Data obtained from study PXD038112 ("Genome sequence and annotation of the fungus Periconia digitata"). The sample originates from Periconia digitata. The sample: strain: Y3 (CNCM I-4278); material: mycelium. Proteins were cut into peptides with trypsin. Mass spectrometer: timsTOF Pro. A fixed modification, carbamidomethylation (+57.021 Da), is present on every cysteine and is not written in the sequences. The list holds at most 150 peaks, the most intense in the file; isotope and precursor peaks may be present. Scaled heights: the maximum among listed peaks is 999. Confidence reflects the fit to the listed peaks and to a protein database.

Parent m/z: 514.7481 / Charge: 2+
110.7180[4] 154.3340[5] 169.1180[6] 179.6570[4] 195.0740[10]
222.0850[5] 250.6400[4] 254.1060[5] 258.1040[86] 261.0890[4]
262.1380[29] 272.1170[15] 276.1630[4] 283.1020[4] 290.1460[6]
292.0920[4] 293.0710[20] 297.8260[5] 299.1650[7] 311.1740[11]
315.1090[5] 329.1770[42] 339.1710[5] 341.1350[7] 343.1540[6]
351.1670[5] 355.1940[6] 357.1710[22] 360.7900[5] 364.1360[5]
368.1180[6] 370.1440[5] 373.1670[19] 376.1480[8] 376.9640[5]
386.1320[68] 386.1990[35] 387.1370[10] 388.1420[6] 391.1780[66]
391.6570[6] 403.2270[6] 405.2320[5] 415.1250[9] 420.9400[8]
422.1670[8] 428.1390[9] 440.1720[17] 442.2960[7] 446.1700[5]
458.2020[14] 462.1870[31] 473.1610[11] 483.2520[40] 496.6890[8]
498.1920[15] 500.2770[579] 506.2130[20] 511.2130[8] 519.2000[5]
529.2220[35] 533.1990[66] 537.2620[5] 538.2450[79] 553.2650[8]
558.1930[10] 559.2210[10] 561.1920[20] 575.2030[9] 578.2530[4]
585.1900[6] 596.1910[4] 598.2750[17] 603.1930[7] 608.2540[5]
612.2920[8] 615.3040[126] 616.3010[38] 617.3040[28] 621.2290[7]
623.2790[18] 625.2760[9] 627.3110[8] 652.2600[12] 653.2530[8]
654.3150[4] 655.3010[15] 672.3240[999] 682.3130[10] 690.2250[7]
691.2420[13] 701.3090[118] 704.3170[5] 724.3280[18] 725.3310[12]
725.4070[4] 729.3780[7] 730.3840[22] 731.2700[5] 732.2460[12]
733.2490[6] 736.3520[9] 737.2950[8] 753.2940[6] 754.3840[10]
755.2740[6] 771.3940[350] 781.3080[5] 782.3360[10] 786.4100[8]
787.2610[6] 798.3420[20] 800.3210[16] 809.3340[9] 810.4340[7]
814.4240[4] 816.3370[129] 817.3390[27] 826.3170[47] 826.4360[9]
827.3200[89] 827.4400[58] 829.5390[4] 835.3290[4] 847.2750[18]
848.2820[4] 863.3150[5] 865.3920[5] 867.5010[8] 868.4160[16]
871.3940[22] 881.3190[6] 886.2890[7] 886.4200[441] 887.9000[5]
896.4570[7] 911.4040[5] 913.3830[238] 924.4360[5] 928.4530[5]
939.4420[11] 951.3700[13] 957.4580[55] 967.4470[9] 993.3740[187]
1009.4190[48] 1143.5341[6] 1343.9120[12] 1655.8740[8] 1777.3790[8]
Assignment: AADVGDPIDR (99%)
Modifications: none
Monoisotopic mass: 1027.4934 Da
Precursor mass error: -11.5 ppm
Matched intensity: 56%
Bond coverage: 8 of 9
Protein match: alpha-glucosidase (PDIGIT_LOCUS1610, A0A9W4U4C5)
Location: 282-291
Precursor neutral mass: 1027.482 Da
Residues whose order the peaks leave open: D9-R10
Fragment assignments:
- 258.1040: b3
- 290.1460: y2
- 329.1770: a4
- 357.1710: b4
- 386.1990: y7²⁺
- 403.2270: y3
- 483.2520: y4-NH3
- 500.2770: y4
- 511.2130: b6-H2O
- 529.2220: b6
- 598.2750: y5-NH3
- 608.2540: b7-H2O
- 615.3040: y5
- 654.3150: y6-H2O
- 655.3010: y6-NH3
- 672.3240: y6
- 771.3940: y7
- 868.4160: y8-H2O
- 886.4200: y8
- 939.4420: y9-H2O
- 957.4580: y9